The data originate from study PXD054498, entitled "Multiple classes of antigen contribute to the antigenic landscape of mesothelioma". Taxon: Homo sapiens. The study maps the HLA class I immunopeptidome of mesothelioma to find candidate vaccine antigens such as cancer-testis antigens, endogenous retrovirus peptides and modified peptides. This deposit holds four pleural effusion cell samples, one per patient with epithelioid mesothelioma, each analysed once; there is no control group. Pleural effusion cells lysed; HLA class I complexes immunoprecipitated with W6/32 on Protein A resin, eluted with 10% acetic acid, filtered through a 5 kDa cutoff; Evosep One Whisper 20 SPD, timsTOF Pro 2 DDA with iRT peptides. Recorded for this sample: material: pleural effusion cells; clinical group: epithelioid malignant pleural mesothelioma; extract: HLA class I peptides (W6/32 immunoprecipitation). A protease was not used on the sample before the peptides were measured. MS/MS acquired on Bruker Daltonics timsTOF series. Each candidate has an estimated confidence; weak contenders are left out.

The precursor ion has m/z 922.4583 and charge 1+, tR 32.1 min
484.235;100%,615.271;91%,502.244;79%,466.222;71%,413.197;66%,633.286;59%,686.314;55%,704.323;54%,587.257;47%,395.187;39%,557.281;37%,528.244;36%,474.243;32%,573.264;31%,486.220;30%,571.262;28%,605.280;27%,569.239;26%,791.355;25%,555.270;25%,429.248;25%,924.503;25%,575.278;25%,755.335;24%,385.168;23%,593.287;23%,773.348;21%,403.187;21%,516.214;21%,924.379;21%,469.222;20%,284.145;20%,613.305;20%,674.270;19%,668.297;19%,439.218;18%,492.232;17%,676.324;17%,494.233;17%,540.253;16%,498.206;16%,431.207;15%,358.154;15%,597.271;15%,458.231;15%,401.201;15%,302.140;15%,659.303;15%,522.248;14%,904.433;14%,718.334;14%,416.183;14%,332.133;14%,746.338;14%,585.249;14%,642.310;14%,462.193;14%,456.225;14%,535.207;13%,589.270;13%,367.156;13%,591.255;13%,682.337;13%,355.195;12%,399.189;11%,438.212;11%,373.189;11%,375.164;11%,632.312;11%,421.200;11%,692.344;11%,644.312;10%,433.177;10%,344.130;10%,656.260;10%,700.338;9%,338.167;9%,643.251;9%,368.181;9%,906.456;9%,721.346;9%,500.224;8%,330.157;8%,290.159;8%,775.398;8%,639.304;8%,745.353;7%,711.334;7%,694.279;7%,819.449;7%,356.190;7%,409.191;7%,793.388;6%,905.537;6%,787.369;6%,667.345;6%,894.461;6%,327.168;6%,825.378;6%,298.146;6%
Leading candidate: ETVTAMASL - 0.90
Modified residues: none
Precursor mass error: +3.6 ppm
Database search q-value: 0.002
From protein: Histone deacetylase 4 (HDAC4, P56524)
Protein positions: 1054-1062
Precursor neutral mass: 921.451 Da
Stretches of unproven order: none
Identified fragments:
484.235: b_5-H2O
615.271: b_6-H2O
502.244: b_5
413.197: b_4-H2O
633.286: b_6
686.314: b_7-H2O
704.323: b_7
474.243: y_5-H2O
605.280: a_6
791.355: b_8
575.278: y_6-H2O
593.287: y_6
773.348: b_8-H2O
403.187: y_4-H2O
492.232: y_5
676.324: a_7
431.207: b_4
904.433: precursor-H2O
375.164: internal-TAMA
421.200: y_4
692.344: y_7
330.157: b_3
290.159: y_3
775.398: y_8-H2O
793.388: y_8